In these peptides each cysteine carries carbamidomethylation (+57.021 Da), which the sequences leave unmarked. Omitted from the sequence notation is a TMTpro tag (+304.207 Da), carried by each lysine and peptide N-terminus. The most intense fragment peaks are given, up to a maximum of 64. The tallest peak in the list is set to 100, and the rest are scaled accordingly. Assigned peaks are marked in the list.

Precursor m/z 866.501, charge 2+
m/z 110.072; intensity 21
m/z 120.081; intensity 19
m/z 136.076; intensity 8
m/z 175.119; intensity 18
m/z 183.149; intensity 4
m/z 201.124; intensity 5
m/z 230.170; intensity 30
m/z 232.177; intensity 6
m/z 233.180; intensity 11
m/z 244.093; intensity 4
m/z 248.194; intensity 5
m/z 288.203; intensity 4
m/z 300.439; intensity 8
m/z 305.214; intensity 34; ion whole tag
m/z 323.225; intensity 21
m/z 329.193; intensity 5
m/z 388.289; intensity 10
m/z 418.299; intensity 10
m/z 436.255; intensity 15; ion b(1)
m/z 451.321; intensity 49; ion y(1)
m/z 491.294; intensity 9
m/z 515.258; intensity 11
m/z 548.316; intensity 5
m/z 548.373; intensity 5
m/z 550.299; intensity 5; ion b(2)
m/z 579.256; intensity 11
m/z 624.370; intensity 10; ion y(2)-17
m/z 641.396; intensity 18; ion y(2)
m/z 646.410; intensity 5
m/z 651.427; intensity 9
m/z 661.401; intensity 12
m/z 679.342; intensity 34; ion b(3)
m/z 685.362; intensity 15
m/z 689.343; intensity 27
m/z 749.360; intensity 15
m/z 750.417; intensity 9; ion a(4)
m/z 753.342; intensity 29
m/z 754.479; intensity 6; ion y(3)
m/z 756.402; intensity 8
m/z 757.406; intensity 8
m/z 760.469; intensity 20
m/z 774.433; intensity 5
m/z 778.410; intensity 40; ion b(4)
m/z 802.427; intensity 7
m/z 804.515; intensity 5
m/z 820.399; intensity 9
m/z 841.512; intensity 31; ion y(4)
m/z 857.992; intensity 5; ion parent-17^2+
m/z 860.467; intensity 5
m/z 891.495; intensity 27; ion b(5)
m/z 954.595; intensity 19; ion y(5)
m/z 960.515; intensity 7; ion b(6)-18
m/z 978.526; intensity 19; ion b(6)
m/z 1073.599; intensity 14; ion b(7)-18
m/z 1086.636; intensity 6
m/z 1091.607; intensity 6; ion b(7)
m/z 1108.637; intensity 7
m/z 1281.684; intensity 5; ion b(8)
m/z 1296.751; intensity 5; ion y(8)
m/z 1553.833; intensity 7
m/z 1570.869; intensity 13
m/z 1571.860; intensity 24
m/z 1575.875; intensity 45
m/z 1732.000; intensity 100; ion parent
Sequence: MNEVISLW[+3.9949]K [probable]
PTMs: oxidation to kynurenine on W8; Monoisotopic mass: 1730.9886 Da; Intensity explained: 47%; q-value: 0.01; Protein's organism: Homo sapiens; Neutral mass: 1730.987 Da

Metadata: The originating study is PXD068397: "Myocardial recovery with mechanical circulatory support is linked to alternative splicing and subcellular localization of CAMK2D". Sample organism: Homo sapiens. The proteins underwent trypsin digestion. Source instrument: Q Exactive HF-X. Fragment peaks have been charge-reduced to 1+ wherever their charge could be determined.